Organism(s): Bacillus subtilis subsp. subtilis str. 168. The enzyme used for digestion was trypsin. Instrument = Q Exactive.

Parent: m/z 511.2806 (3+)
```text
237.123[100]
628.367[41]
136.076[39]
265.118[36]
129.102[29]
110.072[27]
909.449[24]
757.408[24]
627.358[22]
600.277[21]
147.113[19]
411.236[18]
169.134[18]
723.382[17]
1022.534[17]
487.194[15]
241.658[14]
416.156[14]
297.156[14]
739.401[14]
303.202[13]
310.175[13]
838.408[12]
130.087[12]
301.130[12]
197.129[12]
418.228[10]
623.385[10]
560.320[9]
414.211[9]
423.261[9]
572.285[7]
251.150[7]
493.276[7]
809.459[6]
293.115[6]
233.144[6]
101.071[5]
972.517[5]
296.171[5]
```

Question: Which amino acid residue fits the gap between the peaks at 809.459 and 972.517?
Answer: The spacing of 163.058 matches tyrosine (Y), whose residue mass is 163.063.

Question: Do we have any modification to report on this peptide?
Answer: Modifications to report: none.

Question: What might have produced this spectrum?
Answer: KGQPVIADYHIYK, 0.99

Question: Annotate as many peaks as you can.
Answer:
136.076	imm(Y)
129.102	y1-18
110.072	imm(H)
909.449	y7
147.113	y1
411.236	b4
723.382	y5
1022.534	y8
487.194	int(ADYH)
416.156	int(DYH)
297.156	b3-17
310.175	y2
838.408	y6
130.087	y1-17
623.385	b6
560.320	y4
414.211	int(YHI)
423.261	y3
493.276	b5-17
809.459	b8
101.071	imm(Q)
972.517	b9
296.171	b3-18

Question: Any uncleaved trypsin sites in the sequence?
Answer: The sequence shows 1: after K1.

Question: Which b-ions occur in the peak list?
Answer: b4, b6, b8 and b9.

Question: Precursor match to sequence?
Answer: Since the calculated m/z is 511.2804, the error works out to +0.3 ppm.